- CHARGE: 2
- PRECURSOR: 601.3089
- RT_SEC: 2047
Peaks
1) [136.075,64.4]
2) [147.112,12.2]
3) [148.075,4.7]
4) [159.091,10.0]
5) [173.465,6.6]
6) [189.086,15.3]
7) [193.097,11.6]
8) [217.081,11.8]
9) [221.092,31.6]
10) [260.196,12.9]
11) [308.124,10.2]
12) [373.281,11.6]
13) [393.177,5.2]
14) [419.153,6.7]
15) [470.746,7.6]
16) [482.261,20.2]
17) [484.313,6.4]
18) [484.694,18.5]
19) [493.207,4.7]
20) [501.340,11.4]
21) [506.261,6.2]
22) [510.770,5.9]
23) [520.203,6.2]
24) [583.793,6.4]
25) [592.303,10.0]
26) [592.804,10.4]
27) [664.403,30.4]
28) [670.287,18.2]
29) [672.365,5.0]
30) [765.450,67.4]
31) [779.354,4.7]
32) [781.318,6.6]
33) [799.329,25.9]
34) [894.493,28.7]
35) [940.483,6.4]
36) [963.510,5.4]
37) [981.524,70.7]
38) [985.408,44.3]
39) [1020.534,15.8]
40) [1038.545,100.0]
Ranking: {"YGSETYQILK": "99%"}
PTMs: none; Monoisotopic mass: 1200.6027 Da; Precursor error: +0.5 ppm; Backbone bonds with an ion: 9 of 9; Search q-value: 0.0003; Residues whose order the peaks leave open: none
Peak assignments:
136.075 imm Y
147.112 y1
189.086 int(SE-CO)
193.097 a2
217.081 int(SE)
221.092 b2
260.196 y2
308.124 b3
373.281 y3
393.177 int(TYQ)
419.153 b4-H2O
482.261 y8-H2O^2+
484.313 y4-NH3
501.340 y4
506.261 int(TYQI)
510.770 y9-H2O^2+
520.203 b5-H2O
592.303 precursor-H2O^2+
592.804 precursor-H2O^2+ M+1
664.403 y5
765.450 y6
894.493 y7
963.510 y8-H2O
981.524 y8
1020.534 y9-H2O
1038.545 y9

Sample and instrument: Organism: Schizosaccharomyces japonicus. Cells lysed in RIPA buffer; biotinylated proteins captured on streptavidin beads, trypsin-digested, desalted on SOLAµ plates; label-free nanoLC-MS/MS (Easy-nLC 1200, 60-min C18 gradient) on Orbitrap Fusion; MaxQuant search. Conditions of this sample: material: vegetative cells; genotype: Pab2-TurboID fusion; treatment: bait: Pab2-TurboID proximity labeling; extract: streptavidin enrichment of biotinylated proteins. Cleavage enzyme: trypsin. Run on Orbitrap Fusion, fragmented with HCD.